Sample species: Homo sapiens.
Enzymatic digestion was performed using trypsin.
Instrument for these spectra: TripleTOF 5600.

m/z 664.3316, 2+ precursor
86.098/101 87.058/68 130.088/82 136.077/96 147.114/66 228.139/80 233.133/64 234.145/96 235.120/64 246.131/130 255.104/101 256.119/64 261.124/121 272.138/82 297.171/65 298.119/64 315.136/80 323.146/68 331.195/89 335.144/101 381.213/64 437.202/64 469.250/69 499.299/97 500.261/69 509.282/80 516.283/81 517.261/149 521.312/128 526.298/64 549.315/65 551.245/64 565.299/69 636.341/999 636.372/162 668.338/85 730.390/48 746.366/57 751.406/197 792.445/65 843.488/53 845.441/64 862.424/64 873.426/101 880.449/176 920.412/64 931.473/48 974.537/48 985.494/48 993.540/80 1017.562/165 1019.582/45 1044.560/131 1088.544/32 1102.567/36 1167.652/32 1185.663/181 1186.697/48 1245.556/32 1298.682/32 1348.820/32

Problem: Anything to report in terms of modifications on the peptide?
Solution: No, there is none to report.

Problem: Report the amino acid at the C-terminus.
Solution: Lysine, K.

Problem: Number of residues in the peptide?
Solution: Length: 12 residues.

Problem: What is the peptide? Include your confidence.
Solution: GYNIEAEGLFSK
Match confidence: 0.90

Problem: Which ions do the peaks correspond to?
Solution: 86.098 = L/I immonium, 130.088 = y1-NH3, 136.077 = Y immonium, 147.114 = y1, 234.145 = y2, 335.144 = b3, 381.213 = y3, 751.406 = y7, 862.424 = y8-H2O, 880.449 = y8, 993.540 = y9

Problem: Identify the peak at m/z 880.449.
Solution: m/z 880.449 is y8: the last 8 residues (EAEGLFSK), charge 1+.

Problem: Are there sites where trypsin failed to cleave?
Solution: No missed cleavages.

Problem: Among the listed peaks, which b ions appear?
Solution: b3.

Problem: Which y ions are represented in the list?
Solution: y1, y2, y3, y7, y8 and y9.